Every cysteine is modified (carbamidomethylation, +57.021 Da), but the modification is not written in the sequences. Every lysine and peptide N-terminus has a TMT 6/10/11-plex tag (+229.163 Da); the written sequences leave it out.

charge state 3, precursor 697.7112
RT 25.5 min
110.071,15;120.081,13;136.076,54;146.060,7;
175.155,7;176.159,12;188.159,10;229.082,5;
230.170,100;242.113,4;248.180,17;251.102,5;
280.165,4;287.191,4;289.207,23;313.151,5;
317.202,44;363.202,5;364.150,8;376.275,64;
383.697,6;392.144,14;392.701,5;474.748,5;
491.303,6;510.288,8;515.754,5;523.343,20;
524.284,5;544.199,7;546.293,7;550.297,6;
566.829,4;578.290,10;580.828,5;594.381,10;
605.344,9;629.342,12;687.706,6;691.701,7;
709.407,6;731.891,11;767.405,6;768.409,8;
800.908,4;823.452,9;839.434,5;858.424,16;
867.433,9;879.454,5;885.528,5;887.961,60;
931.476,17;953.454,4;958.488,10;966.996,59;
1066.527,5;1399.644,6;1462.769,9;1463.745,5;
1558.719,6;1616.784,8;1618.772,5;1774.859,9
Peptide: no reliable match
Neutral mass: 2090.112 Da

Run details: Derived from Gallus gallus. Recorded for this sample: strain: specific-pathogen-free chicken; material: bursa of Fabricius; fraction: 5. Digestion: trypsin. Acquired on Q Exactive Plus with HCD.